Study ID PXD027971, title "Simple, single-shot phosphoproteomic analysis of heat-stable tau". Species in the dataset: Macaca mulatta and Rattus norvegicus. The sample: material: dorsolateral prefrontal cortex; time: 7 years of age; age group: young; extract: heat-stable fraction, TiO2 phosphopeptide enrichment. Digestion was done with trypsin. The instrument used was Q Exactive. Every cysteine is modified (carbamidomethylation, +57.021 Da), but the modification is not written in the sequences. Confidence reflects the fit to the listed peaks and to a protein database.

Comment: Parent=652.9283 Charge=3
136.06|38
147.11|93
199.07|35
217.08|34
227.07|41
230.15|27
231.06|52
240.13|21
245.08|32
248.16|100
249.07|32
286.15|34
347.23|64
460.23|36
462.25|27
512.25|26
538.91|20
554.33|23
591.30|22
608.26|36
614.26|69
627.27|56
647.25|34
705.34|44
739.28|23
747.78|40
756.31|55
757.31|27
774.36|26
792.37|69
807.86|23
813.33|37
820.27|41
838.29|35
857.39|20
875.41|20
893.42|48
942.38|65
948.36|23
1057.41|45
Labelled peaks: {"147.11": "y1", "217.08": "a2", "227.07": "b2-H2O", "230.15": "y2-H2O", "245.08": "b2", "248.16": "y2", "347.23": "y3", "462.25": "y4", "591.30": "y5", "647.25": "prec-NH3^3", "705.34": "y6", "774.36": "y7-H2O", "792.37": "y7", "807.86": "y14-H3PO4^2", "838.29": "b7-H3PO4", "875.41": "y8-H2O", "893.42": "y8"}
Matches:
* EDT[Phospho]DHEEKTSNEDVTK [98%]
Mods: phosphorylation on T3; Formula: C74H118N21O39P; Error: -0.1 ppm; Intensity explained: 46%; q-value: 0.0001; Species: Macaca mulatta; Neutral mass: 1955.763 Da; Order not fixed by the main ion series: E1-D2, T3-K8